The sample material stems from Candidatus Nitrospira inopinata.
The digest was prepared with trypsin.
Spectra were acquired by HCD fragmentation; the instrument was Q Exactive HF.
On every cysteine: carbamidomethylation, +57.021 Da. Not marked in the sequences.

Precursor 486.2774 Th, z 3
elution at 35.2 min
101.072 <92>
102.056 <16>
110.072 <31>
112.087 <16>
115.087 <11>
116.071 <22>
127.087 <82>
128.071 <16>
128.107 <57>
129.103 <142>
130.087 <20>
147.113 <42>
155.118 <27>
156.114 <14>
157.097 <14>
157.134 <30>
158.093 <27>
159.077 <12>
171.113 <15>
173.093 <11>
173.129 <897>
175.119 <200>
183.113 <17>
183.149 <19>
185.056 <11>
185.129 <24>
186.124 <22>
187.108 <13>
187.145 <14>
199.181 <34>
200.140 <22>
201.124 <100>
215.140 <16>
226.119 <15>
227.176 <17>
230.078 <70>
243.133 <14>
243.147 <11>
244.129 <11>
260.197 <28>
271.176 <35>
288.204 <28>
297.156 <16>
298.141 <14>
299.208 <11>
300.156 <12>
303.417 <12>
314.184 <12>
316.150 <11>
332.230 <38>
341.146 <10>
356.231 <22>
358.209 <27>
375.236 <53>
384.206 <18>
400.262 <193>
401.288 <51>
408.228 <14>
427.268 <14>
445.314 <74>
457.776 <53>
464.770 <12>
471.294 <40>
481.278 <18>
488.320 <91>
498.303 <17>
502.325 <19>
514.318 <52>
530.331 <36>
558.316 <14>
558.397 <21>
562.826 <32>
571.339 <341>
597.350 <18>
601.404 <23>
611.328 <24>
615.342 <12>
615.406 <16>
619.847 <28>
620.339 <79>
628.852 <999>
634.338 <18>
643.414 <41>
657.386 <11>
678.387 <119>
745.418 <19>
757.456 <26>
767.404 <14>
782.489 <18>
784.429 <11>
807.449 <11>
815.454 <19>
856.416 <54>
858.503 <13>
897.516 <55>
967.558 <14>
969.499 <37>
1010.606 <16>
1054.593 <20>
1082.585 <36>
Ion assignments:
y10^2: 628.852
a2: 173.129
y9^2: 571.339
y1: 175.119
y6^2: 400.262
y11^2: 678.387
b2: 201.124
y10-NH3^2: 620.339
DN internal: 230.078
y7-NH3: 897.516
y7^2: 457.776
y8^2: 514.318
y3: 401.288
y5: 643.414
y4: 530.331
y2-NH3: 271.176
IL-CO internal: 199.181
y9-NH3^2: 562.826
y2: 288.204
y10-H2O^2: 619.847
y1-NH3: 158.093
y6-NH3: 782.489
IL internal: 227.176
IDRI internal: 498.303
b2-H2O: 183.113
IE-CO internal: 215.140
y8-NH3: 1010.606
imm E: 102.056
imm R-NH3: 112.087
b3-H2O: 298.141
IE internal: 243.133
b3: 316.150
Top candidate: TVDNIDRIEILR
Posterior probability: 99%
Modifications: none
Chemical formula: C62H109N19O21
Mass error: +4.0 ppm
Explained intensity: 67%
Organism: Candidatus Nitrospira
Observed mass: 1455.810 Da